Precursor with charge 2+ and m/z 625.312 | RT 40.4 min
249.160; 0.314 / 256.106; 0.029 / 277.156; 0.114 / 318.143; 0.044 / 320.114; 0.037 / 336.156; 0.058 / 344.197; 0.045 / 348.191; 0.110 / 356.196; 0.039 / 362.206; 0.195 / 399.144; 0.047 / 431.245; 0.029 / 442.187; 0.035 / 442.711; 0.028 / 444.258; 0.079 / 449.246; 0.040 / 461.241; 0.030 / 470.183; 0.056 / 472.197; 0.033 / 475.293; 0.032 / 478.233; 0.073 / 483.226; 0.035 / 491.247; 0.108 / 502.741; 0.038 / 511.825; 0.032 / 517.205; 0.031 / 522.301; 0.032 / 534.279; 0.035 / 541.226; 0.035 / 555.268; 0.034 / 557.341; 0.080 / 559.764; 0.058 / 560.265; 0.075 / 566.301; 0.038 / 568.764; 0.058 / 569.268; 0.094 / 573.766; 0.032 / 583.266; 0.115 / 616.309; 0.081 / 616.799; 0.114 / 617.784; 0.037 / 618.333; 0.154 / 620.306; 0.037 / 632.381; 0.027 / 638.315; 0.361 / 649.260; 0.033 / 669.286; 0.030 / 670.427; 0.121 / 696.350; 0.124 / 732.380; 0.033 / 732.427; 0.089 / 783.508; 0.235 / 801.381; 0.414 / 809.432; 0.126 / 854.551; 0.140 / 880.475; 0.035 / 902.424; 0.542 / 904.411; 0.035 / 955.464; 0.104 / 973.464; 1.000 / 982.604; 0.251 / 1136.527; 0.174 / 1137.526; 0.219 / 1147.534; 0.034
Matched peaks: a2 (249.160), b2 (277.156), YAT-18 internal (318.143), YAT internal (336.156), y4-18 (344.197), b3 (348.191), y4 (362.206), y8-18^2+ (442.711), b4 (449.246), y9-18^2+ (478.233), ATYF internal (483.226), y5 (491.247), TYFE internal (541.226), y10-18^2+ (559.764), y10-18^2+ iso1 (560.265), y10^2+ (568.764), parent-18^2+ (616.309), parent-17^2+ (616.799), y6-18 (620.306), y6 (638.315), y7 (801.381), y8 (902.424), y9-18 (955.464), y9 (973.464), y10 (1136.527), y10 iso1 (1137.526)
Best hit: LYATYFEGSAK, 0.99
Modified residues: none
Formula: C59H84N12O18
Matched intensity: 64%
Backbone bonds with an ion: 7 of 10
Observed mass: 1248.609 Da

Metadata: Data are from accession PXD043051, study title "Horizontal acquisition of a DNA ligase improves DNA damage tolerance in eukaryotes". Biological source: Adineta vaga. Conditions of this sample: material: whole animal soluble protein extract. Enzymatic digestion was performed using trypsin. These spectra were measured on timsTOF Pro.